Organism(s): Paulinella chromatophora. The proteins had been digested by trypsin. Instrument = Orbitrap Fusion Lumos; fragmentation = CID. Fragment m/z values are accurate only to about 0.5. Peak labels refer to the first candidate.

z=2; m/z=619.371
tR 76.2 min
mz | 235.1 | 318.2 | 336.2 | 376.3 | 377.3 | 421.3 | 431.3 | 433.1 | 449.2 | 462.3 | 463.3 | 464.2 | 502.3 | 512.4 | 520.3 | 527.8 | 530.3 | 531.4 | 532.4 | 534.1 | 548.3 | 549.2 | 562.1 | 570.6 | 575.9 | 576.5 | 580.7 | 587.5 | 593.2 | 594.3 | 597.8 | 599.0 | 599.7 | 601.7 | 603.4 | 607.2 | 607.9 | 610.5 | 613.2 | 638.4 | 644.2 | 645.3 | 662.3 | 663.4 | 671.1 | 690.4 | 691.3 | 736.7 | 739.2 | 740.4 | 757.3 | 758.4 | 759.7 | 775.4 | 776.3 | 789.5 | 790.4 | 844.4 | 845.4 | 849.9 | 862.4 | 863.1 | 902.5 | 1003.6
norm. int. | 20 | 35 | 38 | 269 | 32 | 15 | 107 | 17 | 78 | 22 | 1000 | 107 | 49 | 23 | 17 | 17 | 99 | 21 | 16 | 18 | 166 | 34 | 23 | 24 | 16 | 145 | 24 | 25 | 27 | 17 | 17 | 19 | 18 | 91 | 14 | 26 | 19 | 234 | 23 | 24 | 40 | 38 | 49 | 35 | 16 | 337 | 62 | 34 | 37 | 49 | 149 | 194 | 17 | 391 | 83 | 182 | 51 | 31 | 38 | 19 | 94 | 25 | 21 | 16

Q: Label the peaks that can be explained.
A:
376.3  y1+
463.3  y2+
576.5  y3+
690.4  y4+
789.5  y5+
902.5  y6+
502.3  y7++
235.1  b2+
336.2  b3+
449.2  b4+
548.3  b5+
662.3  b6+
775.4  b7+
862.4  b8+
318.2  b3-H2O+
431.3  b4-H2O+
530.3  b5-H2O+
757.3  b7-H2O+
758.4  b7-NH3+
844.4  b8-H2O+
845.4  b8-NH3+
610.5  precursor-H2O++
377.3  y1+ iso1
464.2  y2+ iso1
531.4  b5-H2O+ iso1
549.2  b5+ iso1
691.3  y4+ iso1
776.3  b7+ iso1
790.4  y5+ iso1

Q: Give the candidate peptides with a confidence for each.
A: SFTIVNISK(+229.16)
Confidence: very strong, 99%
Close rivals: none in contention

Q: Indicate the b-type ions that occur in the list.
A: b2, b3, b4, b5, b6, b7 and b8.

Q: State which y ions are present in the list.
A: y1, y2, y3, y4, y5, y6 and y7.

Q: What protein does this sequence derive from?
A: 50S ribosomal protein L15 (rpl15, B1X4Z1), residues 76 to 84.